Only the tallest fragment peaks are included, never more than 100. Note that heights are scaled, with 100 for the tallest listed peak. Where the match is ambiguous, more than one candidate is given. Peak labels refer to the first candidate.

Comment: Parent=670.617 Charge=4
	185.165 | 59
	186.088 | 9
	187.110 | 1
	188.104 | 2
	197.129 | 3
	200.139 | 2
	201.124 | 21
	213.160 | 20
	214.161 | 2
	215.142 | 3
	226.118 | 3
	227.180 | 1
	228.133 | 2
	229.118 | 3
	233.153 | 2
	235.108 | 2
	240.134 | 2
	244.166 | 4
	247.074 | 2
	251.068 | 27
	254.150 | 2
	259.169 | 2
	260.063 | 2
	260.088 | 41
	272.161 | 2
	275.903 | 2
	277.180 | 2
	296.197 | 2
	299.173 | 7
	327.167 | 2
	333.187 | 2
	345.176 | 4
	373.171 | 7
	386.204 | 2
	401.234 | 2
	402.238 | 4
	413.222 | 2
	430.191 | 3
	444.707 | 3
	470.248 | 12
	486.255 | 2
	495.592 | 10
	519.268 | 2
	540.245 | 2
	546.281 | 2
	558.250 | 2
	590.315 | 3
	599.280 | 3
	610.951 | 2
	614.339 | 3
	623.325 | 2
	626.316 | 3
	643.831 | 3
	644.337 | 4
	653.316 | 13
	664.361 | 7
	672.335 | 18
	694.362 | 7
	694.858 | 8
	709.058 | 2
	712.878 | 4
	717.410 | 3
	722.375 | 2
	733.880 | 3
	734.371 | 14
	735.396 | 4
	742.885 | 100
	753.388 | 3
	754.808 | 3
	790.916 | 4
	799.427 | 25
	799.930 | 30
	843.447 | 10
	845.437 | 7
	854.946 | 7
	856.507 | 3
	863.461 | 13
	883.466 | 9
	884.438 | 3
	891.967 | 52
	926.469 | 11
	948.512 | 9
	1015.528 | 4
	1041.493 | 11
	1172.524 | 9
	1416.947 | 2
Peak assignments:
internal TGI-H2O 254.150
internal SGD 260.088
internal TGI 272.161
internal LGQ 299.173
y3 333.187
internal LSGD 373.171
y4 470.248
y13^3 495.592
y5 599.280
y11^2 643.831
y11^2+i 644.337
y12^2 694.362
y12^2+i 694.858
y13-H2O^2 733.880
y13-NH3^2 734.371
y13^2 742.885
y14-NH3^2 790.916
y14^2 799.427
y14^2+i 799.930
y7 845.437
y15-NH3^2 854.946
y15^2 863.461
y16-NH3^2 883.466
y16^2 891.967
y17^2 948.512
Best hit: [+43.0058]-LRVLSGDLGQLPTGIRDFVEHSAR, 90%
Mods: carbamylation on the N-terminus
Backbone bonds with an ion: 11 of 23
Protein's organism: Homo sapiens

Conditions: The sample was prepared from Homo sapiens. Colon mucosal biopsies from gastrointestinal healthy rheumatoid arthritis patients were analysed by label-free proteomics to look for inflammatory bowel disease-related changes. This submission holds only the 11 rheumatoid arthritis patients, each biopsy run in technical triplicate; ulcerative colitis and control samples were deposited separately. Peptide fragmentation: HCD.